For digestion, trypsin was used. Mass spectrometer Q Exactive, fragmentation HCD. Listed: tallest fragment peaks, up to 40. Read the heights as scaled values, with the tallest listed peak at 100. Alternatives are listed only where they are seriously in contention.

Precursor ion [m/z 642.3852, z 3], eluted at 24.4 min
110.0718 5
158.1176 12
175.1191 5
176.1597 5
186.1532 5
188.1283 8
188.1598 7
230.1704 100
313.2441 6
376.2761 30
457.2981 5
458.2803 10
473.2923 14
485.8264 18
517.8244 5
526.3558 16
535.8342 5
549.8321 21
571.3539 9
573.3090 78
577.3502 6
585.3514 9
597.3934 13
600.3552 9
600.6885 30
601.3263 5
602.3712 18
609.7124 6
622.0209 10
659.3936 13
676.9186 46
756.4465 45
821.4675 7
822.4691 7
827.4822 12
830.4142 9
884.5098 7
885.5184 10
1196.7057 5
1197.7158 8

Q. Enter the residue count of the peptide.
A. Length: 11 residues.

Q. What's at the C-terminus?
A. Lysine, symbol K.

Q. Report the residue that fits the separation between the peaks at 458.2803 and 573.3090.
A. Gap: 115.0287 | Match: aspartate (D) | Residue mass: 115.0269

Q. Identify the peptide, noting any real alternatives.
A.
#1 [TMT6plex]-K[Succinyl]DPAK[TMT6plex]APGPEK[TMT6plex]: 90%

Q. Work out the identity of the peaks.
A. intact tag (230.1704); y1 (376.2761); b1 (458.2803); PAK[TMT6plex] internal (526.3558); b5++ (549.8321); b2 (573.3090); b6++ (585.3514); PAK[TMT6plex]A internal (597.3934); y3 (602.3712); y4 (659.3936); y9++ (676.9186); y5 (756.4465); y6 (827.4822)

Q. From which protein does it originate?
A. Myosin light chain kinase 2, skeletal/cardiac muscle (Mylk2, Q8VCR8), residues 70 to 80.